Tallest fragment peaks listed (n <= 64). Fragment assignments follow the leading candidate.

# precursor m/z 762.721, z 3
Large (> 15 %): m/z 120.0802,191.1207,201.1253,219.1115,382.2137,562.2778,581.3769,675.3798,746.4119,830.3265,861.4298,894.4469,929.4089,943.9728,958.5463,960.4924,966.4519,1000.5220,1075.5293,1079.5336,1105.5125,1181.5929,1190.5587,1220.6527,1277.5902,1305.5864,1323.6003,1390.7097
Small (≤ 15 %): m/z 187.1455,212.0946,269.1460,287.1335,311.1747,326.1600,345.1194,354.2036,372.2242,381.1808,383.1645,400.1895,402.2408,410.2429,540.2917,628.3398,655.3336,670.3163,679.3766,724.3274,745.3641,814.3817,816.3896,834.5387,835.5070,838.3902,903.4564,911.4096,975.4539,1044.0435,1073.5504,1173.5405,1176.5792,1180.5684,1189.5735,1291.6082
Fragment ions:
ion	m/z
y6+	675.3798
y9+	958.5463
y10+	1073.5504
y11+	1220.6527
y12++	679.3766
y14++	816.3896
y16++	894.4469
y17++	943.9728
y18++	1000.5220
y19++	1044.0435
y20++	1079.5336
b4+	287.1335
b5-H2O+	382.2137
b10-H2O+	911.4096
imm F	120.0802
Best candidate: AGASIVGVNC(cam)HFDPSVSLQTVK 0.99
Elemental formula: C99H160N28O32S
Backbone bonds with an ion: 11 of 21
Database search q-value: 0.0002
Measured neutral mass: 2285.141 Da

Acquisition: enzyme=trypsin.